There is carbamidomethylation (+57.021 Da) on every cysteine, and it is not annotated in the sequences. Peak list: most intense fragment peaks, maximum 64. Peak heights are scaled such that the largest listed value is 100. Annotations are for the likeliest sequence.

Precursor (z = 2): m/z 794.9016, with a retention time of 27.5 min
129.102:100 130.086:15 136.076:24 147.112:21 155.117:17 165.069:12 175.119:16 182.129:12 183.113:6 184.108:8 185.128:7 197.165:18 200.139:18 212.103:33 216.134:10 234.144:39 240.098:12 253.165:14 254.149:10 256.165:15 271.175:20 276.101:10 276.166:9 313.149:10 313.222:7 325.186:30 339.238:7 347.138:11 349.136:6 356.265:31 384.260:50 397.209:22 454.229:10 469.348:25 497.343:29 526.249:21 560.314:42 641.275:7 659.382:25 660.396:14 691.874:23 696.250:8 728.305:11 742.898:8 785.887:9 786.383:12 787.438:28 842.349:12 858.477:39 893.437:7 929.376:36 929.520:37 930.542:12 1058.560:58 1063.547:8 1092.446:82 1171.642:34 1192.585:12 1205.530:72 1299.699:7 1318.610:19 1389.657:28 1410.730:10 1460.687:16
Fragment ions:
129.102: y1-H2O
130.086: y1-NH3
136.076: imm. Y
147.112: y1
182.129: b2-H2O
183.113: b2-NH3
185.128: int(AI)
200.139: b2
216.134: y2-H2O
234.144: y2
253.165: b3-H2O
254.149: b3-NH3
256.165: int(AAI)
271.175: b3
356.265: a4
384.260: b4
397.209: y3
469.348: a5
497.343: b5
526.249: y4
641.275: y5
728.305: y6
785.887: prec-H2O^2
786.383: prec-NH3^2
842.349: y7
929.376: y8
1063.547: b10
1092.446: y9
1192.585: b11
1205.530: y10
1318.610: y11
1389.657: y12
1460.687: y13
Proposed sequence: KAAIIYSNSDEYSK
Posterior probability: 0.90
Modifications: none | Formula: C70H109N17O25 | Monoisotopic mass: 1587.7781 Da | Explained intensity: 59% | Bonds covered: 13 of 13 | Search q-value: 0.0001 | Residues whose order the peaks leave open: none

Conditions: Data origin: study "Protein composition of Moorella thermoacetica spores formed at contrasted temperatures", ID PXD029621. Species: Moorella thermoacetica ATCC 39073. Recorded for this sample: strain: ATCC 39073; material: spores; treatment: sporulation at 55 °C; medium: meat liver agar; extract: total spore protein extract. Proteins were subjected to digestion with trypsin. Instrument = Exactive Plus; fragmentation = HCD.